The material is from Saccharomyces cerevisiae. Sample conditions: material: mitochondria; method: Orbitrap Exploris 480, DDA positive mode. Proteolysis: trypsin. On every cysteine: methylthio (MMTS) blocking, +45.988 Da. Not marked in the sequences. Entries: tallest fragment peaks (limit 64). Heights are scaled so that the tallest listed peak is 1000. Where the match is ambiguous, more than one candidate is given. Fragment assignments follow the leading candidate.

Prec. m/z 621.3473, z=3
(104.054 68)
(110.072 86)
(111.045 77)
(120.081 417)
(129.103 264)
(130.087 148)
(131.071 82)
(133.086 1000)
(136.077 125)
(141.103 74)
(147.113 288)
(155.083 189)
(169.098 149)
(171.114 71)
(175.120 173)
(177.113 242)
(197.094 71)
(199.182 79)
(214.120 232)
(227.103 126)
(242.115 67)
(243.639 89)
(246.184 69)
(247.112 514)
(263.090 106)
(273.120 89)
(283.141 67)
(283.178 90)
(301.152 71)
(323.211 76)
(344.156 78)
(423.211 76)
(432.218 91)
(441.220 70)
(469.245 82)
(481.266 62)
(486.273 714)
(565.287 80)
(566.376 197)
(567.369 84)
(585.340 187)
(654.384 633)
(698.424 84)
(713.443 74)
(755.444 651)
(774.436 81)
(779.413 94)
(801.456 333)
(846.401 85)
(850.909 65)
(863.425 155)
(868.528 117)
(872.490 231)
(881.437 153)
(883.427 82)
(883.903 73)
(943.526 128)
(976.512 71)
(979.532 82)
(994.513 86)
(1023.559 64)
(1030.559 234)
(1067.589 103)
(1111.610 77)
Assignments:
y1: 175.120
y4: 486.273
y4^2: 243.639
y5: 585.340
y6: 698.424
y7: 755.444
y8: 868.528
b8: 881.437
b8^2: 441.220
b9: 994.513
y2-NH3: 273.120
y4-NH3: 469.245
b3-H2O: 323.211
b8-H2O: 863.425
b8-H2O^2: 432.218
b9-H2O: 976.512
immonium M: 104.054
immonium H: 110.072
Possible sequences:
* QVLHNAMSLLGLVPVDR, 0.90
Mods: none
Theoretical neutral mass: 1861.0244 Da
Error: -2.3 ppm
Explained intensity: 28%
Cleavages seen: 7 of 16